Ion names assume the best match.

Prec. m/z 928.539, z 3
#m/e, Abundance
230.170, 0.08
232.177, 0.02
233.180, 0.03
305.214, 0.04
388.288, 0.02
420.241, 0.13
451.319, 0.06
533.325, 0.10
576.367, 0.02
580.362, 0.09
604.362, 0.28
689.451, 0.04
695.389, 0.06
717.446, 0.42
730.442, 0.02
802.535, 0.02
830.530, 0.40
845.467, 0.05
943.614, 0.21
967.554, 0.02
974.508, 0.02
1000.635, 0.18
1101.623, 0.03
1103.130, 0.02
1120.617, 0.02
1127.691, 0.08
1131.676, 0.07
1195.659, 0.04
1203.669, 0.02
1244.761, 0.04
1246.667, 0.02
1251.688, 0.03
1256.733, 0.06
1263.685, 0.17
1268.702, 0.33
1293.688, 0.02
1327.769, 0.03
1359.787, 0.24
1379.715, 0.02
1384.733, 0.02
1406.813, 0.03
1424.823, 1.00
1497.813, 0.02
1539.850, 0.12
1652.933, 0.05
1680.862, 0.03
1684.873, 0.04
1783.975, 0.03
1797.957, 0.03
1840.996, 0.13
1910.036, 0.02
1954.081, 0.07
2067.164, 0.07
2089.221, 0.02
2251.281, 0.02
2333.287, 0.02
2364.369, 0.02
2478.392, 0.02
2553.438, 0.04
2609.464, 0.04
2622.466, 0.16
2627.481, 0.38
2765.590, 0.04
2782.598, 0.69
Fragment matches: 451.319 [y1 +K(+304.21)], 580.362 [y2 +E], 695.389 [y3 +D], 1127.691 [y4 +K(+304.21)], 1256.733 [y5 +E], 1327.769 [y6 +A], 1424.823 [y7 +P], 1539.850 [y8 +D], 1652.933 [y9 +L], 1783.975 [y10 +M], 1840.996 [y11 +G], 1954.081 [y12 +L], 2067.164 [y13 +L], 2251.281 [y15 +AI], 2364.369 [y16 +L], 420.241 [b1 +(+304.21)-D], 533.325 [b2 +L], 604.362 [b3 +A], 717.446 [b4 +I], 830.530 [b5 +L], 943.614 [b6 +L], 1000.635 [b7 +G], 1131.676 [b8 +M], 1244.761 [b9 +L], 1359.787 [b10 +D], 2089.221 [b14], 2333.287 [b16 +DE], 1406.813 [y7-H2O], 576.367 [a3], 689.451 [a4], 802.535 [a5], 730.442 [PAEK(+304.21) internal], 845.467 [PAEK(+304.21)D internal], 974.508 [PAEK(+304.21)DE internal], 305.214 [cleaved tag]
First choice: (+304.21)-DLAILLGMLDPAEK(+304.21)DEK(+304.21)
How sure: high
Mods: a TMTpro tag on the N-terminus, a TMTpro tag on K14 and a TMTpro tag on K17
Molecular formula: C106[13C]21H214N22[15N]6O37S
Calculated mass: 2782.5972 Da
Share of listed intensity explained: 64%
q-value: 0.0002
Protein match: Peroxiredoxin-6 (Prdx6, O35244)
Position in protein: 109-125
Neutral mass: 2782.595 Da
Stretches of unproven order: none

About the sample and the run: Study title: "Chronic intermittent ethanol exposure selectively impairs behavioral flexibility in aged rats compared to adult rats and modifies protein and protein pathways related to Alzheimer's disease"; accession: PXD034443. Sample organism: Rattus norvegicus. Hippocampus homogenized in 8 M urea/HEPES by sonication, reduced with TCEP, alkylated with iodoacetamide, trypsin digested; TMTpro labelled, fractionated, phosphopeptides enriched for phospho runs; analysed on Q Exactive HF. Recorded for this sample: material: hippocampus; time: young adult (8 weeks old at start); tmt mix: ethanol gavage and water gavage rats; fraction: 13. The enzyme used for digestion was trypsin. The experiment used Q Exactive HF as its mass spectrometer.